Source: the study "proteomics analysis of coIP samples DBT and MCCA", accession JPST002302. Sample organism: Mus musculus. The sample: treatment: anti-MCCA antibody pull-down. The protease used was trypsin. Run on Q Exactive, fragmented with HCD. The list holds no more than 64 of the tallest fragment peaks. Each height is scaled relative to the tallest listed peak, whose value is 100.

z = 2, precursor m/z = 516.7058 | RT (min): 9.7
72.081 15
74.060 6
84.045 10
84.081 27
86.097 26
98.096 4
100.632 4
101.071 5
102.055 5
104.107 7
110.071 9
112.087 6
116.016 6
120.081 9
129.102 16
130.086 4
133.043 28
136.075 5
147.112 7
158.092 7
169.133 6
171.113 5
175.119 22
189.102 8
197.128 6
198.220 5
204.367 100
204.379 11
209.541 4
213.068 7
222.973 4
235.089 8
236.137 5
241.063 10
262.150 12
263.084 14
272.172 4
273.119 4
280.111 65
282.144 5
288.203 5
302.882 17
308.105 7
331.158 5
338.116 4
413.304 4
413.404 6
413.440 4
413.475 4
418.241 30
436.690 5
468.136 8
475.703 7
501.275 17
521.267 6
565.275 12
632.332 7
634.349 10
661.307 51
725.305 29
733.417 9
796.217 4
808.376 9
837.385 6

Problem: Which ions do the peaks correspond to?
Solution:
175.119 y1+
262.150 y2+
418.241 y4+
565.275 y5+
725.305 y6+
436.690 y7++
308.105 b2+
468.136 b3+
158.092 y1-NH3+
501.275 y5-CH4SO+
661.307 y6-CH4SO+
808.376 y7-CH4SO+
133.043 a1+
280.111 a2+
72.081 immonium V
112.087 immonium R-NH3
120.081 immonium F

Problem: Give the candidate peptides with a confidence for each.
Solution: C[Carbamidomethyl]FC[Carbamidomethyl]M[Oxidation]GVSR
Estimated confidence: 0.99